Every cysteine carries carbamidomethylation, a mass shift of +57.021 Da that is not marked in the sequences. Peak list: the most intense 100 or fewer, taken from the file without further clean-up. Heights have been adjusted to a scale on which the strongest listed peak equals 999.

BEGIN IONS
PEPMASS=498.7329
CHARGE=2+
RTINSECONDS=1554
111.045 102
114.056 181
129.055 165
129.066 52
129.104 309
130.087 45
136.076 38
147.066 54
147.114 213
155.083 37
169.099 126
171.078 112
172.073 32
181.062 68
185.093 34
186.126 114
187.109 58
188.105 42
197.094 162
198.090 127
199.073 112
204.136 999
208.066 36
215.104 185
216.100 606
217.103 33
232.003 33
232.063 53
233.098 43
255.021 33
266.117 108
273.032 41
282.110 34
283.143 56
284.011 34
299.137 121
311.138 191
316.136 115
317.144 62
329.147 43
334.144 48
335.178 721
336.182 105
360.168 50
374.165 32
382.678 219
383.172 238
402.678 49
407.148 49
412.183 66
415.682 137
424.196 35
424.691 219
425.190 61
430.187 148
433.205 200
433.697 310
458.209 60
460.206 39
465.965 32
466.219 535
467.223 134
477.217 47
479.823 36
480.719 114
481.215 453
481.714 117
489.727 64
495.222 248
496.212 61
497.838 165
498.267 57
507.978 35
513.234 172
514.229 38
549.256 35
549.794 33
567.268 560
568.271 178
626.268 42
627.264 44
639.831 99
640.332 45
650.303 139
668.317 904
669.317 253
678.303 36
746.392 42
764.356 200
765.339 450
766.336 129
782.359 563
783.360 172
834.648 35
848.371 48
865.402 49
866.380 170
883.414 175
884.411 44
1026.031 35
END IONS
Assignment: [+42.0106]-ATNTTMMGK
Confidence: confident
Modified residues: acetylation on the N-terminus | Calculated monoisotopic mass: 995.4416 Da | Mass error: +9.7 ppm | Cleavages seen: 8 of 8 | Protein match: Homeobox protein Mohawk (MKX, Q8IYA7) | Species: Homo sapiens | Order not shown by the fragments: none
Labelled peaks:
  114.056 b1
  129.104 y1-18
  130.087 y1-17
  147.114 y1
  186.126 y2-18
  187.109 a2
  188.105 int TN-28
  197.094 b2-18
  198.090 int TN-18
  204.136 y2
  215.104 b2
  216.100 int TN
  217.103 int TN iso1
  233.098 int TM
  311.138 b3-18
  316.136 int TTM-18
  329.147 b3
  334.144 int TTM
  335.178 y3
  336.182 y3 iso1
  382.678 y7-18^2+
  383.172 y7-17^2+
  412.183 b4-18
  433.205 y8-18^2+
  433.697 y8-17^2+
  466.219 y4
  467.223 y4 iso1
  489.727 parent-18^2+
  513.234 b5-18
  549.256 y5-18
  567.268 y5
  568.271 y5 iso1
  650.303 y6-18
  668.317 y6
  669.317 y6 iso1
  764.356 y7-18
  765.339 y7-17
  766.336 y7-17 iso1
  782.359 y7
  783.360 y7 iso1
  865.402 y8-18
  866.380 y8-17
  883.414 y8
  884.411 y8 iso1

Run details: Species sampled: Homo sapiens. Fragmentation mode: HCD.